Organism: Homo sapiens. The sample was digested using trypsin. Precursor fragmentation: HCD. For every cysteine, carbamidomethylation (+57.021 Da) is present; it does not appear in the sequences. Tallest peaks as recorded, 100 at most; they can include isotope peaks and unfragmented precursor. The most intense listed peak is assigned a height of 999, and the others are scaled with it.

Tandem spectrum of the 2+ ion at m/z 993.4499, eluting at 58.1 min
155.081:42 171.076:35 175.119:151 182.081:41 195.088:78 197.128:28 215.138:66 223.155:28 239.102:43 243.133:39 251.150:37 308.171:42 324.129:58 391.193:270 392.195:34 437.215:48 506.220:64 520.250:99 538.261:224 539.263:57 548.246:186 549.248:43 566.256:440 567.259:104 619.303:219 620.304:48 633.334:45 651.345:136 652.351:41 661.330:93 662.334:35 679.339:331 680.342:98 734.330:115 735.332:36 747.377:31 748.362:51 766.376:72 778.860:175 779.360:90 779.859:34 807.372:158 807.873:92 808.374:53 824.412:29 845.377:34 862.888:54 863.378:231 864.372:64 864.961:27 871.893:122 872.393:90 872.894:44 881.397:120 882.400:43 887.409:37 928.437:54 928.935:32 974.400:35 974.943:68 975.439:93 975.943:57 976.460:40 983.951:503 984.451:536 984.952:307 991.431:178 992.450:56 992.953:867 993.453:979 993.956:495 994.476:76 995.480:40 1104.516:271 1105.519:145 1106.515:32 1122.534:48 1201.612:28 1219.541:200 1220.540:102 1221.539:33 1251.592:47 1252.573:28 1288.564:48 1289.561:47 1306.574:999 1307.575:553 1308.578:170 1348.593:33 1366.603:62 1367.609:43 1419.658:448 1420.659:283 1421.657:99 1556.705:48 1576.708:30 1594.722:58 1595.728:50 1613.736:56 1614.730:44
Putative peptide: ELEGHISDLQEDLDSER as its M+1 isotope - 0.90
Modifications: none
Intensity explained: 92%
Cleavages seen: 15 of 16
Protein: Myosin-11 (MYH11, P35749)
Protein positions: 1115-1131
Measured neutral mass: 1984.885 Da (M+1 peak)
Order not fixed by the main ion series: S15-E16
Annotated peaks:
y1 175.119
GH internal 195.088
a2 215.138
HI-CO internal 223.155
b2 243.133
HI internal 251.150
GHI internal 308.171
EGH internal 324.129
y3 391.193
y3 13C 392.195
LEGH internal 437.215
y4 506.220
a5 538.261
a5 13C 539.263
b5-H2O 548.246
b5-H2O 13C 549.248
b5 566.256
b5 13C 567.259
y5 619.303
y5 13C 620.304
a6 651.345
a6 13C 652.351
b6-H2O 661.330
b6-H2O 13C 662.334
b6 679.339
b6 13C 680.342
y6 734.330
y6 13C 735.332
b7-H2O 748.362
b7 766.376
y13++ 778.860
y13++ 13C 779.360
y13++ 13C2 779.859
y14++ 807.372
y14++ 13C 807.873
y14++ 13C2 808.374
y15-H2O++ 862.888
y7 863.378
y15++ 871.893
y15++ 13C 872.393
y15++ 13C2 872.894
b8 881.397
b8 13C 882.400
y16++ 928.437
y16++ 13C 928.935
y8-NH3 974.400
prec-H2O++ 983.951
prec-H2O++ 13C 984.451
prec-H2O++ 13C2 984.952
y8 991.431
prec++ 992.953
prec++ 13C 993.453
prec++ 13C2 993.956
y9 1104.516
y9 13C 1105.519
y9 13C2 1106.515
b10 1122.534
y10 1219.541
y10 13C 1220.540
y10 13C2 1221.539
b11 1251.592
y11-H2O 1288.564
y11-H2O 13C 1289.561
y11 1306.574
y11 13C 1307.575
y11 13C2 1308.578
b12-H2O 1348.593
b12 1366.603
b12 13C 1367.609
y12 1419.658
y12 13C 1420.659
y12 13C2 1421.657
y13 1556.705
b14-H2O 1576.708
b14 1594.722
b14 13C 1595.728
y14 1613.736
y14 13C 1614.730